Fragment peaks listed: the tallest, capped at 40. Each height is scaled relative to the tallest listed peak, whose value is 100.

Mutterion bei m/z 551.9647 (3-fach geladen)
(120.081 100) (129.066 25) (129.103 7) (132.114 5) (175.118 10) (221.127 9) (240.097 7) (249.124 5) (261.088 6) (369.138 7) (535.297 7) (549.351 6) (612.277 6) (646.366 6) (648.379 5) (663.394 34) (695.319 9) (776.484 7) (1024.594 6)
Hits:
1. QQEMLTFLNVFRK (probable, 90%)
Modifications: none | Intensity explained: 77% | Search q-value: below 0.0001 | Measured neutral mass: 1652.872 Da
Peak identities:
m/z 120.081: Imm-F
m/z 129.103: y1-H2O
m/z 221.127: internal TF-CO
m/z 240.097: b2-NH3
m/z 249.124: internal TF
m/z 261.088: internal EM
m/z 369.138: b3-NH3
m/z 549.351: y4
m/z 612.277: b5-H2O
m/z 646.366: y5-NH3
m/z 663.394: y5
m/z 776.484: y6
m/z 1024.594: y8

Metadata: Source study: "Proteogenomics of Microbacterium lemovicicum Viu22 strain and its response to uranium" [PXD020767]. The sample was sourced from Microbacterium sp. LEw-1055. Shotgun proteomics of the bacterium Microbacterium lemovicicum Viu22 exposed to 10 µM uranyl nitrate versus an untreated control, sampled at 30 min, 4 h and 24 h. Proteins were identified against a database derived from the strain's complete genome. Proteins separated by SDS-PAGE, bands sliced and digested with trypsin; peptides analysed by nanoLC-MS/MS on a Q Exactive HF with a 180-min gradient. Sample conditions: strain: Viu22. Proteins were digested with trypsin. Measurements were performed with Q Exactive HF as the instrument.